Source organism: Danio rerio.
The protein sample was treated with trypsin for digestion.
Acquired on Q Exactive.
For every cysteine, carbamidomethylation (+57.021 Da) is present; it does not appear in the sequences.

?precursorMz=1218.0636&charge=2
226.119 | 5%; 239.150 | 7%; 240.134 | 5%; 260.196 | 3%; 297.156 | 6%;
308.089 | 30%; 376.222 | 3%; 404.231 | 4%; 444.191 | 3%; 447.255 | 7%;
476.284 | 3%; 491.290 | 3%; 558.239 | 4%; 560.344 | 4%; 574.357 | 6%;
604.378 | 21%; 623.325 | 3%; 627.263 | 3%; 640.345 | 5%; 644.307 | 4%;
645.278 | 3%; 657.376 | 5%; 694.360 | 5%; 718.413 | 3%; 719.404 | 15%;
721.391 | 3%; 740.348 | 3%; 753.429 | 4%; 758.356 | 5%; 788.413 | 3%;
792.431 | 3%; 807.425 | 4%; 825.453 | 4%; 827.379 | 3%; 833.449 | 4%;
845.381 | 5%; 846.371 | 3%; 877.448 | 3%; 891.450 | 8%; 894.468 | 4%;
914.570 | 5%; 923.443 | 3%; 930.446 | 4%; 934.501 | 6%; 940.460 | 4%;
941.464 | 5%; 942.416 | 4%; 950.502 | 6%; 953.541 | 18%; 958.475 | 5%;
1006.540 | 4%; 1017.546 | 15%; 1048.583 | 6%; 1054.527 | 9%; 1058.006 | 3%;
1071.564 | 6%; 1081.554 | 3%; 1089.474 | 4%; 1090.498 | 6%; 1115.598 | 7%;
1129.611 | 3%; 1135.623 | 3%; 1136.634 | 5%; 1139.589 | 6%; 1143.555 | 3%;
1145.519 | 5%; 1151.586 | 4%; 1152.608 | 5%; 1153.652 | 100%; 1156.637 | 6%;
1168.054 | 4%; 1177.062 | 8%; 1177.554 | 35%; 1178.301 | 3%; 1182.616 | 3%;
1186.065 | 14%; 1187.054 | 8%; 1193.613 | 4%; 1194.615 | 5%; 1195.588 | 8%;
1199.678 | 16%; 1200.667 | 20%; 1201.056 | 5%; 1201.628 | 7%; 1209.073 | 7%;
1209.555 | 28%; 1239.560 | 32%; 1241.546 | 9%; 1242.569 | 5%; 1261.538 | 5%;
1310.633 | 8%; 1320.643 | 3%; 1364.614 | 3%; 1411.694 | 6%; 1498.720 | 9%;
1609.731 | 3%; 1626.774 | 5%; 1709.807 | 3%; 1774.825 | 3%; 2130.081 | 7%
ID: QKFEEM(+15.99)QSTAGQYGDDLRSTK
How sure: 99%
Precursor mass error: +2.3 ppm
Matched intensity: 22%
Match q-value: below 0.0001
Protein's organism: Danio rerio
Neutral mass: 2434.113 Da
Marked peaks: 491.29 (y4+); 604.38 (y5+); 719.40 (y6+); 891.45 (y8+); 1054.53 (y9+); 1310.63 (y12+); 1411.69 (y13+); 1498.72 (y14+); 1626.77 (y15+); 404.23 (b3+); 1609.73 (y15-NH3+); 1709.81 (y16-CH4SO+); 1145.52 (y20-NH3++); 239.15 (b2-H2O+); 240.13 (b2-NH3+); 644.31 (b5-H2O+); 645.28 (b5-NH3+); 1186.07 (precursor-CH4SO++); 1209.07 (precursor-H2O++); 1209.56 (precursor-NH3++)